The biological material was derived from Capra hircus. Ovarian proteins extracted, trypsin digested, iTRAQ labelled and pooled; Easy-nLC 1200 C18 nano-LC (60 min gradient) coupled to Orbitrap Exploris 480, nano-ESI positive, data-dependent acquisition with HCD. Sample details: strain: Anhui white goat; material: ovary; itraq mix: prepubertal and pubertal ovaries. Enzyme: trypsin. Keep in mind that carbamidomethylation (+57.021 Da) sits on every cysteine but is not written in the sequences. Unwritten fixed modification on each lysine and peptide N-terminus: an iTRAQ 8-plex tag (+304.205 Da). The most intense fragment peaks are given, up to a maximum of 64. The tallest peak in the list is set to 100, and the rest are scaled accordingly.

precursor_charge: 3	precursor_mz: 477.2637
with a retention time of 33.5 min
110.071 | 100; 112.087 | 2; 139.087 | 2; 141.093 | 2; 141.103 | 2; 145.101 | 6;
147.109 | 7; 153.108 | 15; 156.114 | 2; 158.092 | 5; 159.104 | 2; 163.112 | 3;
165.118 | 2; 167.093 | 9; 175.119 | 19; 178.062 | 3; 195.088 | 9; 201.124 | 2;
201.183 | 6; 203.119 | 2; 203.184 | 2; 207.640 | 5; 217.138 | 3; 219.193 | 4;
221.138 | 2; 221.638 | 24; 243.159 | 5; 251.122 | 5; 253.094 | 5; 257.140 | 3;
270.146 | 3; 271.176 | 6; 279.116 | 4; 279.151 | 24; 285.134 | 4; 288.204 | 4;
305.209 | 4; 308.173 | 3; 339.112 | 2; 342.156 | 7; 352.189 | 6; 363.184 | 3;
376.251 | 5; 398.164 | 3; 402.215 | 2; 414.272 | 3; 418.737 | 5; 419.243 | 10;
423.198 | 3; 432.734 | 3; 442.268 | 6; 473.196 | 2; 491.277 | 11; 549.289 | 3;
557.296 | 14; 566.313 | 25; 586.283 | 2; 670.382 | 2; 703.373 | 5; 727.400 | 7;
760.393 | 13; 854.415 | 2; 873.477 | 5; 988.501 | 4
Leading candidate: HDLGHFMLR (highly likely)
Modifications: only the fixed ones
Intensity explained: 74%
Bond coverage: 8 of 8
Observed mass: 1428.769 Da
Order not fixed by the main ion series: none
Fragment assignments:
  175.119 y1
  288.204 y2
  419.243 y3
  566.313 y4
  703.373 y5
  352.189 y5^2
  760.393 y6
  873.477 y7
  988.501 y8
  442.268 b1
  221.638 b1^2
  557.296 b2
  279.151 b2^2
  670.382 b3
  727.400 b4
  432.734 b5^2
  158.092 y1-NH3
  271.176 y2-NH3
  402.215 y3-NH3
  549.289 y4-NH3
  270.146 b2-H2O^2
  414.272 a1
  167.093 int(GH-CO)
  195.088 int(GH)
  251.122 int(FM-CO)
  257.140 int(HF-CO)
  279.116 int(FM)
  285.134 int(HF)
  308.173 int(LGH)
  342.156 int(GHF)
  423.198 int(DLGH)
  473.196 int(GHFM)
  110.071 imm H
  112.087 imm R-NH3